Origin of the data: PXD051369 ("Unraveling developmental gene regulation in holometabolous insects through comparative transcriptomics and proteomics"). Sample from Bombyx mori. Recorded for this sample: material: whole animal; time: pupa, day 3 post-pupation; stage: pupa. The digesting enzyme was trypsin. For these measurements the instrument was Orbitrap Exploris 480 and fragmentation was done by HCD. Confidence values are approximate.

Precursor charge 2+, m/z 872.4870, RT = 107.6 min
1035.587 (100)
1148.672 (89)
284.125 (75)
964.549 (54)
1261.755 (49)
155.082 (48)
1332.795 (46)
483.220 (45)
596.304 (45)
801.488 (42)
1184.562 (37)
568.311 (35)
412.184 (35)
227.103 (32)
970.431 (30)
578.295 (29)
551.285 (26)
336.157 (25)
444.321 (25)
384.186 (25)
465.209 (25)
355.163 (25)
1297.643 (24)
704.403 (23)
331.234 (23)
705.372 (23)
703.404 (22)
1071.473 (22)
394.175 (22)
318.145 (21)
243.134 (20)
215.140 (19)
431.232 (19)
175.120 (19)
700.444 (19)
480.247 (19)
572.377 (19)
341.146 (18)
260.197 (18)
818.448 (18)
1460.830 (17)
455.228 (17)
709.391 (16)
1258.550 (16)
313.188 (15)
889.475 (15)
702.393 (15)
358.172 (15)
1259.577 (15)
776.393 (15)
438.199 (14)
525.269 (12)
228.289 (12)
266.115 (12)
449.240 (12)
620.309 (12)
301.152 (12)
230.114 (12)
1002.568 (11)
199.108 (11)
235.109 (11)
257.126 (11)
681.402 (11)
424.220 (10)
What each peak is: 1035.587 y(9), 1148.672 y(10), 284.125 b(3), 964.549 y(8), 1261.755 y(11), 155.082 b(2), 1332.795 y(12), 483.220 b(6), 596.304 b(7), 801.488 y(7), 568.311 a(7), 412.184 b(5), 227.103 PE internal, 578.295 b(7)-H2O, 336.157 AYT internal, 444.321 y(4), 384.186 a(5), 465.209 b(6)-H2O, 355.163 PEGA internal, 331.234 y(3), 394.175 b(5)-H2O, 318.145 AYT-H2O internal, 700.444 y(6), 572.377 y(5), 341.146 b(4), 260.197 y(2), 1460.830 y(14), 455.228 a(6), 709.391 b(8), 313.188 QLA internal, 358.172 TQQ internal, 266.115 b(3)-H2O, 449.240 LAYT internal, 230.114 TQ internal, 199.108 PE-CO internal, 235.109 AY internal, 257.126 QQ internal
Sequence: GPEGAALLAYTQQLALK
Confidence in the match: 0.99
Modifications: none | Monoisotopic mass: 1742.9567 Da | Intensity explained: 70% | Bond coverage: 14 of 16 | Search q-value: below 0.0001 | Protein match: NADH-ubiquinone oxidoreductase 75 kDa subunit, mitochondrial (A0A8R2AP21) | Position in protein: 494-510 | Species: Bombyx mori